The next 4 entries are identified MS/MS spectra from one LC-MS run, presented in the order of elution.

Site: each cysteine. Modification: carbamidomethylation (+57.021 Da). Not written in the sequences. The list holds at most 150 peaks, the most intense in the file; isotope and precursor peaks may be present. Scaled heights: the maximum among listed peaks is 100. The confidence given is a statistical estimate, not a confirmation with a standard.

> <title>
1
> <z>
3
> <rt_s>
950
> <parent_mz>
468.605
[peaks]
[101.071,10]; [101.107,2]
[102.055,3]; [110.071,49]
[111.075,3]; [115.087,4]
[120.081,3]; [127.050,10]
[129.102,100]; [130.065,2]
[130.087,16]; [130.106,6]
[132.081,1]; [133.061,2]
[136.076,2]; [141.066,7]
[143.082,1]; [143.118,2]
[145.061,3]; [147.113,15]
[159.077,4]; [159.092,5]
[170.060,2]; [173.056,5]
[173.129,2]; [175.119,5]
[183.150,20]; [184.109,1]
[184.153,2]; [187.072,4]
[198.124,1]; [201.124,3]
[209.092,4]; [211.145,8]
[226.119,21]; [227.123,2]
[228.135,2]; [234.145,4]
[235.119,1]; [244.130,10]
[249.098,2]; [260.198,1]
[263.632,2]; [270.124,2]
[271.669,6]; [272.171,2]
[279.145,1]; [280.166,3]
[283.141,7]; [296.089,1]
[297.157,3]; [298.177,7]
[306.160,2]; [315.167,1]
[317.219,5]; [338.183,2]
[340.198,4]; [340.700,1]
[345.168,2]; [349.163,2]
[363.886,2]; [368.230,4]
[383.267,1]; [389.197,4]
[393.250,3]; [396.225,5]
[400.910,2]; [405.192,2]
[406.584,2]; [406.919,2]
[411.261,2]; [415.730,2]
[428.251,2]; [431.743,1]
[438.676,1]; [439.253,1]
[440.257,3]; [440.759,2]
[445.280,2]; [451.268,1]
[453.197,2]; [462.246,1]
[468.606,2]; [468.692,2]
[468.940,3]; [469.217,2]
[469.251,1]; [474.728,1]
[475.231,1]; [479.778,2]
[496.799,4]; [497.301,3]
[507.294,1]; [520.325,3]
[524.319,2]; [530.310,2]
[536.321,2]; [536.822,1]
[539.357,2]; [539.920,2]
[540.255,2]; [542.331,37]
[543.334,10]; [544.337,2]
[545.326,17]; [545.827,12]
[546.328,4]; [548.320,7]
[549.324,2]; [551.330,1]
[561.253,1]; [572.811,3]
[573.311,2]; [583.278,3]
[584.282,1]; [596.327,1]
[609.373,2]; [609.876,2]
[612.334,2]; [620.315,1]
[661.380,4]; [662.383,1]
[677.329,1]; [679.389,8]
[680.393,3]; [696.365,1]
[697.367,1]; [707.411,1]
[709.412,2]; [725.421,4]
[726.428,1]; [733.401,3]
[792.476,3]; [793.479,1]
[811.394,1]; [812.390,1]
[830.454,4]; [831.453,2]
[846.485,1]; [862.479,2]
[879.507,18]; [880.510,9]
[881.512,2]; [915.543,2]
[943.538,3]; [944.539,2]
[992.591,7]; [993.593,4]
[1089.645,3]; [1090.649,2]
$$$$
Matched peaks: 147.113 y1 +K, 260.198 y2 +I, 317.219 y3 +G, 445.280 y4 +Q, 542.331 y5 +P, 271.669 y5++, 679.389 y6 +H, 340.198 y6++, 792.476 y7 +I, 879.507 y8 +S, 440.257 y8++, 992.591 y9 +L, 496.799 y9++, 1089.645 y10 +P, 545.326 y10++, 363.886 y10+++, 609.373 y11++ +K, 406.584 y11+++, 187.072 b2 +AD, 315.167 b3 +K, 612.334 b6 +PLS, 725.421 b7 +I, 862.479 b8 +H, 431.743 b8++, 572.811 b11++ +PQG, 129.102 y1-H2O, 130.087 y1-NH3, 428.251 y4-NH3, 536.321 y10-H2O++, 297.157 b3-H2O, 507.294 b5-H2O, 707.411 b7-H2O, 159.077 a2, 468.606 parent+++, 280.166 PLS-H2O internal, 283.141 PQG internal, 298.177 PLS internal, 338.183 SIH internal, 396.225 PQGI internal, 411.261 PLSI internal, 451.268 LSIH internal, 548.320 PLSIH internal, 101.071 imm. Q, 101.107 imm. K, 110.071 imm. H, 111.075 imm. H M+1, 130.106 y1-H2O M+1, 272.171 y5++ M+1, 340.700 y6++ M+1, 406.919 y11+++ M+1, 440.759 y8++ M+1, 468.940 parent+++ M+1, 497.301 y9++ M+1, 536.822 y10-H2O++ M+1, 543.334 y5 M+1, 544.337 y5 M+2, 545.827 y10++ M+1, 546.328 y10++ M+2, 549.324 PLSIH internal M+1, 573.311 b11++ M+1, 609.876 y11++ M+1, 680.393 y6 M+1, 726.428 b7 M+1, 793.479 y7 M+1, 880.510 y8 M+1, 881.512 y8 M+2, 993.593 y9 M+1, 1090.649 y10 M+1
Likeliest peptide: ADKPLSIHPQGIK
Match confidence: secure
PTMs: none
Monoisotopic mass: 1402.7932 Da
Intensity explained: 66%
Observed mass: 1402.793 Da
Residues the ladder does not order: A1-D2

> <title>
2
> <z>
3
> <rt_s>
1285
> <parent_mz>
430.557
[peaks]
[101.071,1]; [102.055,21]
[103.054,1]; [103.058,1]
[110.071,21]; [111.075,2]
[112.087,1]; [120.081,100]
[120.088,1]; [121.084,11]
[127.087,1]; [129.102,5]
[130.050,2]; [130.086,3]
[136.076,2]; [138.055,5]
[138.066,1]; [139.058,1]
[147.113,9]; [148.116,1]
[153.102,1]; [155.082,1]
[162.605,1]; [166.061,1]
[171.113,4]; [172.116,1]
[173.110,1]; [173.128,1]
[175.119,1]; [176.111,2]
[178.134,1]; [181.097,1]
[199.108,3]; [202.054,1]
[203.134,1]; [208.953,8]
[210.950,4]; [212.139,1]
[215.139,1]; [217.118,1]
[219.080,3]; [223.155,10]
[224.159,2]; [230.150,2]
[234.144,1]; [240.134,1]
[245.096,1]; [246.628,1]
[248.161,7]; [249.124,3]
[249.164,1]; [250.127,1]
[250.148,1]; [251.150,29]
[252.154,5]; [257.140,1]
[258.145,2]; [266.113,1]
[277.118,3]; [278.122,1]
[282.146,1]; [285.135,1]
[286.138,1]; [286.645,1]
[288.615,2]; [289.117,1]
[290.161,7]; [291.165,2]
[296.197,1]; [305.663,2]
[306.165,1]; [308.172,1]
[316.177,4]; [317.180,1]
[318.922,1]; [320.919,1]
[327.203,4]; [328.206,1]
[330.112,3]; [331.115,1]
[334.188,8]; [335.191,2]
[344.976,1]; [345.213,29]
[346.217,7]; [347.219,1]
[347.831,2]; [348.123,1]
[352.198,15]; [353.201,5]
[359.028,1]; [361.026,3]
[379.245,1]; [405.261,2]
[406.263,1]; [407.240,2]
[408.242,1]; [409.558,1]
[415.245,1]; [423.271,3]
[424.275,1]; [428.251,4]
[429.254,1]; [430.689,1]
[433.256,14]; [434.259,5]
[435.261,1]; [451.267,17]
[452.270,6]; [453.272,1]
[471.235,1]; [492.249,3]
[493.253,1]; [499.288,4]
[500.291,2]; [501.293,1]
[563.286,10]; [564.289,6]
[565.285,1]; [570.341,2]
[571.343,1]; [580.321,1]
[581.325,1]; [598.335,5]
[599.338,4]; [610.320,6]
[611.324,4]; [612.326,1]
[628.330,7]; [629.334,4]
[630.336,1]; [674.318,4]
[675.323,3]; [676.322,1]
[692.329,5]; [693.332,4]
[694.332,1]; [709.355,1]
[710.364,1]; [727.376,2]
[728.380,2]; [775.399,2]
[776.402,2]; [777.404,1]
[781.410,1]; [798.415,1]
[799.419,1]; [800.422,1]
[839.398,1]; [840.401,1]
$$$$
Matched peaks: 147.113 y1 +K, 248.161 y2 +T, 345.213 y3 +P, 173.110 y3++, 492.249 y4 +M[Oxidation], 246.628 y4++, 563.286 y5 +A, 282.146 y5++, 692.329 y6 +E, 839.398 y7 +F, 251.150 b2 +HL, 352.198 b3 +T, 451.267 b4 +V, 598.335 b5 +F, 727.376 b6 +E, 798.415 b7 +A, 129.102 y1-H2O, 130.086 y1-NH3, 230.150 y2-H2O, 327.203 y3-H2O, 428.251 y4-CH4SO, 499.288 y5-CH4SO, 250.148 y5-CH4SO++, 628.330 y6-CH4SO, 674.318 y6-H2O, 775.399 y7-CH4SO, 334.188 b3-H2O, 433.256 b4-H2O, 580.321 b5-H2O, 223.155 a2, 423.271 a4, 570.341 a5, 171.113 PT-CO internal, 181.097 PT-H2O internal, 199.108 PT internal, 215.139 LT internal, 219.080 AM[Oxidation] internal, 245.096 M[Oxidation]P internal, 249.124 FE-CO internal, 277.118 FE internal, 330.112 EAM[Oxidation]-H2O internal, 348.123 EAM[Oxidation] internal, 102.055 imm. E, 110.071 imm. H, 120.081 imm. F, 103.058 imm. E M+1, 111.075 imm. H M+1, 121.084 imm. F M+1, 148.116 y1 M+1, 172.116 PT-CO internal M+1, 224.159 a2 M+1, 249.164 y2 M+1, 250.127 FE-CO internal M+1, 252.154 b2 M+1, 278.122 FE internal M+1, 328.206 y3-H2O M+1, 331.115 EAM[Oxidation]-H2O internal M+1, 335.191 b3-H2O M+1, 346.217 y3 M+1, 347.219 y3 M+2, 353.201 b3 M+1, 424.275 a4 M+1, 429.254 y4-CH4SO M+1, 434.259 b4-H2O M+1, 435.261 b4-H2O M+2, 452.270 b4 M+1, 453.272 b4 M+2, 493.253 y4 M+1, 500.291 y5-CH4SO M+1, 501.293 y5-CH4SO M+2, 564.289 y5 M+1, 571.343 a5 M+1, 599.338 b5 M+1, 629.334 y6-CH4SO M+1, 630.336 y6-CH4SO M+2, 675.323 y6-H2O M+1, 676.322 y6-H2O M+2, 693.332 y6 M+1, 694.332 y6 M+2, 776.402 y7-CH4SO M+1, 777.404 y7-CH4SO M+2
Likeliest peptide: HLTVFEAM[Oxidation]PTK
Match confidence: secure
PTMs: oxidation on M8
Monoisotopic mass: 1288.6486 Da
Intensity explained: 81%
Observed mass: 1288.649 Da
Residues the ladder does not order: H1-L2

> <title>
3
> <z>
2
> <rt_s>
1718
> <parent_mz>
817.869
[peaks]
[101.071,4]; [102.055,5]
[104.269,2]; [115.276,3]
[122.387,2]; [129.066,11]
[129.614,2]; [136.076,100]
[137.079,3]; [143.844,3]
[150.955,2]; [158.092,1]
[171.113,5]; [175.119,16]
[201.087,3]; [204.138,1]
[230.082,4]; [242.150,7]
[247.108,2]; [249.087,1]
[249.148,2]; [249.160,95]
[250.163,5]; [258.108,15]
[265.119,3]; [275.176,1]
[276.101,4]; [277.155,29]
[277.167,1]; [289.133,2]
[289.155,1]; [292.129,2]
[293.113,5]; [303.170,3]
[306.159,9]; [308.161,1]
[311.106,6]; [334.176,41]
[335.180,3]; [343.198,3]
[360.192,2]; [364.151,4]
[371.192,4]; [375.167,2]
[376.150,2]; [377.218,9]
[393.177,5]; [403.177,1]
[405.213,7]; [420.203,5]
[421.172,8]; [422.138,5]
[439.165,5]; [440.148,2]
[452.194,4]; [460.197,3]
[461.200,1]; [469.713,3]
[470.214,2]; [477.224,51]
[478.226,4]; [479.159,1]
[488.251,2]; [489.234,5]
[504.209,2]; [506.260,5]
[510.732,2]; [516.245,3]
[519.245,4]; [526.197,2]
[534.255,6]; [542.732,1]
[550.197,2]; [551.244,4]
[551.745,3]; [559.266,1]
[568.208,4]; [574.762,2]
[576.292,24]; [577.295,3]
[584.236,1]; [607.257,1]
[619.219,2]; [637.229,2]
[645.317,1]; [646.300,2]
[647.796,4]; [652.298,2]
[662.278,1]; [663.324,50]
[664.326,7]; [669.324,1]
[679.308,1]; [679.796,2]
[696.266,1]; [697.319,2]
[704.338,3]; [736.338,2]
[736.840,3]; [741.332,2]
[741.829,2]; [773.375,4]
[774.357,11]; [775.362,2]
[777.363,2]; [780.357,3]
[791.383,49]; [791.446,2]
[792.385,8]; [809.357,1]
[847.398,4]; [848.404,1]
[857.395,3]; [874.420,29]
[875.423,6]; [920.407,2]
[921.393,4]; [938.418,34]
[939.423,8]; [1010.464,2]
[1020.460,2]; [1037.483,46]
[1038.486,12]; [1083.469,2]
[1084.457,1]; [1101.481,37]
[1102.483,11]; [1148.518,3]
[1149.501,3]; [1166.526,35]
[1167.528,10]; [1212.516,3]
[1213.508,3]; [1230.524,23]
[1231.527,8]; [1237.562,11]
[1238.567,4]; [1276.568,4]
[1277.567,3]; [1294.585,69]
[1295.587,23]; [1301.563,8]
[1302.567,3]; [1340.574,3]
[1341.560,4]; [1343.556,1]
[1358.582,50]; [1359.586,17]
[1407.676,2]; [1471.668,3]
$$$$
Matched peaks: 175.119 y1 +R, 306.159 y2 +M, 420.203 y3 +N, 477.224 y4 +G, 576.292 y5 +V, 663.324 y6 +S, 791.383 y7 +Q, 938.418 y8 +M[Oxidation], 469.713 y8++, 1101.481 y9 +Y, 551.244 y9++, 1230.524 y10 +E, 1301.563 y11 +A, 1358.582 y12 +G, 679.796 y12++, 1471.668 y13 +L, 736.338 y13++, 277.155 b2 +YL, 334.176 b3 +G, 405.213 b4 +A, 534.255 b5 +E, 697.319 b6 +Y, 158.092 y1-NH3, 289.133 y2-NH3, 403.177 y3-NH3, 460.197 y4-NH3, 559.266 y5-NH3, 645.317 y6-H2O, 646.300 y6-NH3, 773.375 y7-H2O, 774.357 y7-NH3, 874.420 y8-CH4SO, 920.407 y8-H2O, 921.393 y8-NH3, 1037.483 y9-CH4SO, 1083.469 y9-H2O, 1084.457 y9-NH3, 519.245 y9-CH4SO++, 542.732 y9-NH3++, 1166.526 y10-CH4SO, 1212.516 y10-H2O, 607.257 y10-NH3++, 1237.562 y11-CH4SO, 1294.585 y12-CH4SO, 1340.574 y12-H2O, 1341.560 y12-NH3, 647.796 y12-CH4SO++, 1407.676 y13-CH4SO, 704.338 y13-CH4SO++, 516.245 b5-H2O, 679.308 b6-H2O, 780.357 b7-CH4SO, 249.160 a2, 377.218 a4, 506.260 a5, 669.324 a6, 809.357 parent-NH3++, 129.066 GA internal, 171.113 LG internal, 201.087 AE internal, 242.150 LGA internal, 258.108 GAE internal, 265.119 EY-CO internal, 276.101 M[Oxidation]Q internal, 293.113 EY internal, 311.106 YM[Oxidation] internal, 364.151 AEY internal, 371.192 LGAE internal, 421.172 GAEY internal, 422.138 EYM[Oxidation]-H2O internal, 439.165 YM[Oxidation]Q internal, 440.148 EYM[Oxidation] internal, 526.197 YM[Oxidation]QS internal, 568.208 EYM[Oxidation]Q internal, 101.071 imm. Q, 102.055 imm. E, 136.076 imm. Y, 137.079 imm. Y M+1, 250.163 a2 M+1, 335.180 b3 M+1, 461.200 y4-NH3 M+1, 470.214 y8++ M+1, 478.226 y4 M+1, 551.745 y9++ M+1, 577.295 y5 M+1, 664.326 y6 M+1, 736.840 y13++ M+1, 775.362 y7-NH3 M+1, 792.385 y7 M+1, 875.423 y8-CH4SO M+1, 939.423 y8 M+1, 1038.486 y9-CH4SO M+1, 1102.483 y9 M+1, 1167.528 y10-CH4SO M+1, 1231.527 y10 M+1, 1238.567 y11-CH4SO M+1, 1295.587 y12-CH4SO M+1, 1302.567 y11 M+1, 1359.586 y12 M+1
Likeliest peptide: YLGAEYM[Oxidation]QSVGNMR
Match confidence: secure
PTMs: oxidation on M7
Monoisotopic mass: 1633.7229 Da
Intensity explained: 91%
Observed mass: 1633.723 Da
Residues the ladder does not order: none

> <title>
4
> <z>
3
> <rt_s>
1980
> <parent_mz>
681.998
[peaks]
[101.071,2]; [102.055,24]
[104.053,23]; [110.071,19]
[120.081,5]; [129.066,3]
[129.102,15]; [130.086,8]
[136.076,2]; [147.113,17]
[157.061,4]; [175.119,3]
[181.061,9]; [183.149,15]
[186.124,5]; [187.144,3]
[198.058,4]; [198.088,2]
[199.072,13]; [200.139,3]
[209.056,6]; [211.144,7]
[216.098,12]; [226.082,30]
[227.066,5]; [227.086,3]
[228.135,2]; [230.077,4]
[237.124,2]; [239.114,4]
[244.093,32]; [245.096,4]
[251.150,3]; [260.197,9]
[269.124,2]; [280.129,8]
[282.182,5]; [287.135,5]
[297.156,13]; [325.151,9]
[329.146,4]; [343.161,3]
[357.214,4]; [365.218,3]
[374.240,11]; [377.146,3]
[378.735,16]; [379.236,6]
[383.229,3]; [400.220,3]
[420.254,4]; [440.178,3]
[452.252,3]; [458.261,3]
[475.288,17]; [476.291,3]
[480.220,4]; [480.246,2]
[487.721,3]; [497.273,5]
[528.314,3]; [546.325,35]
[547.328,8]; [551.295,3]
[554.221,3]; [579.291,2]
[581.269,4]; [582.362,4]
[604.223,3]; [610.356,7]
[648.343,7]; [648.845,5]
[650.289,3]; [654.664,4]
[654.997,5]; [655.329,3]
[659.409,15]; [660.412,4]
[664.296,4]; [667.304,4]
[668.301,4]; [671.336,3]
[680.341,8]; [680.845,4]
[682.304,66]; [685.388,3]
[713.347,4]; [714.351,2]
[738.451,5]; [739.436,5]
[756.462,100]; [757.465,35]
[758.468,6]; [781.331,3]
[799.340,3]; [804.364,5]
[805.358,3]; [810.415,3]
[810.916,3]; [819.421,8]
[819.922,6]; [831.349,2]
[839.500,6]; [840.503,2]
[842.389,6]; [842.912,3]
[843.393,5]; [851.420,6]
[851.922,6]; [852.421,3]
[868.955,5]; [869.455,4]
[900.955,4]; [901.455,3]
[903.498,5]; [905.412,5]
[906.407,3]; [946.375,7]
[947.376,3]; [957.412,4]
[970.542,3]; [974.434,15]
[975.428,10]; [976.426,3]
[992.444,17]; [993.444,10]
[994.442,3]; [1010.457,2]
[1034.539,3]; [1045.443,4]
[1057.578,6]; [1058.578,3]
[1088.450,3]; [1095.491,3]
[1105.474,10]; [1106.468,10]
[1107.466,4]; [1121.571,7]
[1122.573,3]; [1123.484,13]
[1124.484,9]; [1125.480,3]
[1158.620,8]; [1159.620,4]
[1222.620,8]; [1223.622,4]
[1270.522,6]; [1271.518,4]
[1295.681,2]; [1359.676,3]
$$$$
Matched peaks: 147.113 y1 +K, 260.197 y2 +L, 374.240 y3 +N, 475.288 y4 +T, 546.325 y5 +A, 659.409 y6 +L, 756.462 y7 +P, 378.735 y7++, 903.498 y8 +M[Oxidation], 452.252 y8++, 1034.539 y9 +M, 1121.571 y10 +S, 1222.620 y11 +T, 1359.676 y12 +H, 680.341 y12++, 851.420 y15++ +DNL, 900.955 y16++ +V, 244.093 b2 +EN, 343.161 b3 +V, 1010.457 b9, 129.102 y1-H2O, 130.086 y1-NH3, 357.214 y3-NH3, 458.261 y4-NH3, 528.314 y5-H2O, 738.451 y7-H2O, 739.436 y7-NH3, 839.500 y8-CH4SO, 420.254 y8-CH4SO++, 970.542 y9-CH4SO, 1057.578 y10-CH4SO, 1158.620 y11-CH4SO, 1295.681 y12-CH4SO, 648.343 y12-CH4SO++, 671.336 y12-H2O++, 819.421 y15-CH4SO++, 842.912 y15-NH3++, 868.955 y16-CH4SO++, 226.082 b2-H2O, 227.066 b2-NH3, 325.151 b3-H2O, 440.178 b4-H2O, 554.221 b5-H2O, 667.304 b6-H2O, 804.364 b7-H2O, 905.412 b8-H2O, 992.444 b9-H2O, 1123.484 b10-H2O, 1270.522 b11-H2O, 102.055 a1, 216.098 a2, 183.149 PL-CO internal, 200.139 NL-CO internal, 211.144 PL internal, 228.135 NL internal, 230.077 DN internal, 239.114 HT internal, 245.096 M[Oxidation]P internal, 251.150 LH internal, 269.124 ATN-H2O internal, 282.182 PLA internal, 287.135 ATN internal, 329.146 NVD internal, 383.229 PLAT internal, 400.220 LATN internal, 480.220 DNLH internal, 497.273 PLATN internal, 610.356 PLATNL internal, 104.053 imm. M, 110.071 imm. H, 227.086 b2-H2O M+1, 379.236 y7++ M+1, 476.291 y4 M+1, 547.328 y5 M+1, 648.845 y12-CH4SO++ M+1, 660.412 y6 M+1, 680.845 y12++ M+1, 757.465 y7 M+1, 758.468 y7 M+2, 819.922 y15-CH4SO++ M+1, 840.503 y8-CH4SO M+1, 851.922 y15++ M+1, 852.421 y15++ M+2, 869.455 y16-CH4SO++ M+1, 901.455 y16++ M+1, 993.444 b9-H2O M+1, 994.442 b9-H2O M+2, 1058.578 y10-CH4SO M+1, 1122.573 y10 M+1, 1124.484 b10-H2O M+1, 1125.480 b10-H2O M+2, 1159.620 y11-CH4SO M+1, 1223.622 y11 M+1, 1271.518 b11-H2O M+1
Likeliest peptide: ENVDNLHTSMM[Oxidation]PLATNLK
Match confidence: secure
PTMs: oxidation on M11
Monoisotopic mass: 2042.9765 Da
Intensity explained: 72%
Observed mass: 2042.972 Da
Residues the ladder does not order: E1-N2, D4-L6

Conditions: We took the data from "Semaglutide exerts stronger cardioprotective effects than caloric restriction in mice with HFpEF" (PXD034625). Taxonomy: Mus musculus. Aged female mice were fed a high-fat diet with angiotensin II infusion to model HFpEF, then treated with semaglutide, vehicle or pair feeding, and compared with chow controls. Left ventricle and plasma proteomes were measured. Experimental condition: material: blood plasma. The peptides come from proteins digested with trypsin. Spectra were acquired by HCD fragmentation.